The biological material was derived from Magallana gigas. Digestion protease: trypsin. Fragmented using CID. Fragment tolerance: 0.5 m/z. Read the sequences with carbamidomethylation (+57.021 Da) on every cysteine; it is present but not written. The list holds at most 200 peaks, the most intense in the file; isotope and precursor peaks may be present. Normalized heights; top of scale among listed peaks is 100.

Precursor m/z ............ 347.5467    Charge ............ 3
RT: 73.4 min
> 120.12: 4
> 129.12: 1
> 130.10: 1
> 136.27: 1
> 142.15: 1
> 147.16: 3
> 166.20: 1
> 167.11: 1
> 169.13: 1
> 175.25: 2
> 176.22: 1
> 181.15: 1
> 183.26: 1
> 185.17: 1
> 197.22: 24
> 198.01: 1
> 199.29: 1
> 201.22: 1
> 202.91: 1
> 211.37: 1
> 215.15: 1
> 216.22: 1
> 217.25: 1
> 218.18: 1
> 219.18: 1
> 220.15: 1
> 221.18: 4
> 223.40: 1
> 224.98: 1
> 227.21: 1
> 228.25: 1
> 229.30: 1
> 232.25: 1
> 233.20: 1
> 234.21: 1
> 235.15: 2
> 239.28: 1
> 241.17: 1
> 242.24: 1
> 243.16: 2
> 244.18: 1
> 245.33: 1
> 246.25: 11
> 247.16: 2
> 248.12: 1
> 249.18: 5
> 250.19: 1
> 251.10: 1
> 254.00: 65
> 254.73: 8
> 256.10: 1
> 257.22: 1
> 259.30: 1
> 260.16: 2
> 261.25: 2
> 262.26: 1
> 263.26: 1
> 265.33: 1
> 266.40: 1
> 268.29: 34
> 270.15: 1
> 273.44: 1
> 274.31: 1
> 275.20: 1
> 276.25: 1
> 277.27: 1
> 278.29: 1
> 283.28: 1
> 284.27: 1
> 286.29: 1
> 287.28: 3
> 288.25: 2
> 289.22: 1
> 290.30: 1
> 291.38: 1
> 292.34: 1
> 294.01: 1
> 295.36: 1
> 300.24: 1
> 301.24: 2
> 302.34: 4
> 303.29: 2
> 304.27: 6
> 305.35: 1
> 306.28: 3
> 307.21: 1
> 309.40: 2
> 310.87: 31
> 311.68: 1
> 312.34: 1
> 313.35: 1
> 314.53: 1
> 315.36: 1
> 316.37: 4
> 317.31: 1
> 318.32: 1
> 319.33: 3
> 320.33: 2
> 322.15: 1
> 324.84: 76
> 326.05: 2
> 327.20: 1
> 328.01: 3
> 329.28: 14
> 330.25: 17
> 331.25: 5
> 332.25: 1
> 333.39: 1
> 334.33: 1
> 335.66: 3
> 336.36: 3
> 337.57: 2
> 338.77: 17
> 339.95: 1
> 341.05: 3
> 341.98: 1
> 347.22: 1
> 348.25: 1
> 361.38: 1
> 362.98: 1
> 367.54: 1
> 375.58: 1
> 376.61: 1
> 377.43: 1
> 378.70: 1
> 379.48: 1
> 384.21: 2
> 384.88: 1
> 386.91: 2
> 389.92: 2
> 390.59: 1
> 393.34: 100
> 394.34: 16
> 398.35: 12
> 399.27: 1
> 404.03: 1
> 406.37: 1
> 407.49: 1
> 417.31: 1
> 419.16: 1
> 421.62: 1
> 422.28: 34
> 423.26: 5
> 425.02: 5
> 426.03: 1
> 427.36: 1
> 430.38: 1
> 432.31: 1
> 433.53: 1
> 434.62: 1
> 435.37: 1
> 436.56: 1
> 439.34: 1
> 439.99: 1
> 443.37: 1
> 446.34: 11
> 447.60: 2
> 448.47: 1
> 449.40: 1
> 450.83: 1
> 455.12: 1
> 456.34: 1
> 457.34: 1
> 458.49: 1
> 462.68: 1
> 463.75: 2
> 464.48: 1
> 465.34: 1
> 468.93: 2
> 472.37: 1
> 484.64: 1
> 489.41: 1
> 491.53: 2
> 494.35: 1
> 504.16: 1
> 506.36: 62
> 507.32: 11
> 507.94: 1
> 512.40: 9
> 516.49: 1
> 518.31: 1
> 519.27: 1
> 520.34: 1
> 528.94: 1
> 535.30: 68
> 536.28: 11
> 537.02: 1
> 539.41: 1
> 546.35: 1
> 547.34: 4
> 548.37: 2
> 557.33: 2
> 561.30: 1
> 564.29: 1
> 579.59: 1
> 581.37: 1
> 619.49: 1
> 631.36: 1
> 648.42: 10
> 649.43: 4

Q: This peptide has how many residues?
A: The peptide is 8 residues long.

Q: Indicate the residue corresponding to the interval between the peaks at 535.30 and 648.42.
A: That is a gap of 113.12, so it matches leucine or isoleucine (L/I) (residue mass 113.08).

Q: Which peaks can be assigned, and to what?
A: 120.12: imm(F) | 147.16: y1 | 197.22: y3(2+) | 254.00: y4(2+) | 268.29: b4(2+) | 324.84: b5(2+) | 393.34: y3 | 394.34: y3 M+1 | 506.36: y4 | 507.32: y4 M+1 | 535.30: b4 | 536.28: b4 M+1 | 648.42: b5 | 649.43: b5 M+1

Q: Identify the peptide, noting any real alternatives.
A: YRKSLVFK (confidence 90%)

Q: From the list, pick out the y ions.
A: y1, y3 and y4.

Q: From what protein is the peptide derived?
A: Elongation of very long chain fatty acids protein (A0A8W8NFD2), residues 267 to 274.